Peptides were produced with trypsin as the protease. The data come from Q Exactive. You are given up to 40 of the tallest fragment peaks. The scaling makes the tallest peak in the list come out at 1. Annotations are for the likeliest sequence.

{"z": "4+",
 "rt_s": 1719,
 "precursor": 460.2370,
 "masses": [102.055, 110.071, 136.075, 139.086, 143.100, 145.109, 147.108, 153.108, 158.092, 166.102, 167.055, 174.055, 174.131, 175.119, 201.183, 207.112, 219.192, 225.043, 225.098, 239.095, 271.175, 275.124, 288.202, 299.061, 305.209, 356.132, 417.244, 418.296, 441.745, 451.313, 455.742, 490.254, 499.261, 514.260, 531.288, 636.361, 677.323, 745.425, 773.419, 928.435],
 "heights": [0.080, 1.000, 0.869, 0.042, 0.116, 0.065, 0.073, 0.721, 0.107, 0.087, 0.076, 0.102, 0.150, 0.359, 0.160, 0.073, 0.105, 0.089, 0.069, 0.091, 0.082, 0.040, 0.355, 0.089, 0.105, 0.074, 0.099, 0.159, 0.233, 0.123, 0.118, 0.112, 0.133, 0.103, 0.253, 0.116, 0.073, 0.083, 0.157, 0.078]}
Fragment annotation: 175.119 [y1 +R], 288.202 [y2 +L], 417.244 [y3 +E], 531.288 [y4 +N], 928.435 [y7 +SFY], 418.296 [b1 +(itraq8)-I], 636.361 [b2 +W(diox)], 773.419 [b3 +H], 455.742 [b4++ +H], 499.261 [b5++ +S], 158.092 [y1-NH3], 271.175 [y2-NH3], 514.260 [y4-NH3], 677.323 [y5-NH3], 490.254 [b5-H2O++], 745.425 [a3], 225.098 [int. HS], 275.124 [int. HH], 356.132 [int. W(diox)H], 102.055 [imm E], 110.071 [imm H], 136.075 [imm Y]
Top hit: (itraq8)-IW(diox)HHSFYNELR
Probability correct: 90%
PTMs: an iTRAQ 8-plex tag on the N-terminus and dioxidation on W2 | Matched intensity: 64% | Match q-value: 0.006 | Neutral mass: 1836.919 Da | Residues whose order the peaks leave open: F6-Y7